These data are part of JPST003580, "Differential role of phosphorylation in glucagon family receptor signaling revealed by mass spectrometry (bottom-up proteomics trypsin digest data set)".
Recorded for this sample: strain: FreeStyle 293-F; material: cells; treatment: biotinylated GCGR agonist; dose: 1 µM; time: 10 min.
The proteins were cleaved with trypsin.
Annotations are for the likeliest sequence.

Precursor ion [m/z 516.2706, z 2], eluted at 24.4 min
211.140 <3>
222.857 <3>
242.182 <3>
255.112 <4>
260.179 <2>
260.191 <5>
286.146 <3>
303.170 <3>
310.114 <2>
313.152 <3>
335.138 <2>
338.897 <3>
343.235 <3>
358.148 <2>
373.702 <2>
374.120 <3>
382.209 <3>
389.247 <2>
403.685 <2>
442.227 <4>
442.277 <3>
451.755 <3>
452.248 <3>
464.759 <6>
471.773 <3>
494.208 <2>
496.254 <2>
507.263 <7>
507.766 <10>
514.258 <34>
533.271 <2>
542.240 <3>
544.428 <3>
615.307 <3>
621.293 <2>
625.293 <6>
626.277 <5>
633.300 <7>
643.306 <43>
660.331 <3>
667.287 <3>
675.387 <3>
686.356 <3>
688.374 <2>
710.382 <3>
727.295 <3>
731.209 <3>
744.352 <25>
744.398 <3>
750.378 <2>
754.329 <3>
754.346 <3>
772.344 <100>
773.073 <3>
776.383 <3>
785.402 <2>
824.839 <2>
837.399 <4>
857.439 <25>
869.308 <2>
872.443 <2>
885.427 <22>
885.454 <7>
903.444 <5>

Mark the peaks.
286.146 b2, 313.152 b5-18^2+, 373.702 y6^2+, 374.120 internal-DEE, 382.209 b3-17, 451.755 y7^2+, 496.254 b4-18, 507.263 precursor-18^2+, 507.766 precursor-17^2+, 514.258 b4, 615.307 y5-18, 625.293 b5-18, 626.277 b5-17, 633.300 y5, 643.306 b5, 744.352 a6, 754.329 b6-18, 772.344 b6, 857.439 a7, 885.427 b7, 885.454 y7-17

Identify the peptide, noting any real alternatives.
ERLDEELK (0.99)

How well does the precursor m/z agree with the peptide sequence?
Calculation gives m/z 516.2720, hence an error of -2.8 ppm.

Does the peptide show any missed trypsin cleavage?
Missed sites: 1, after R2.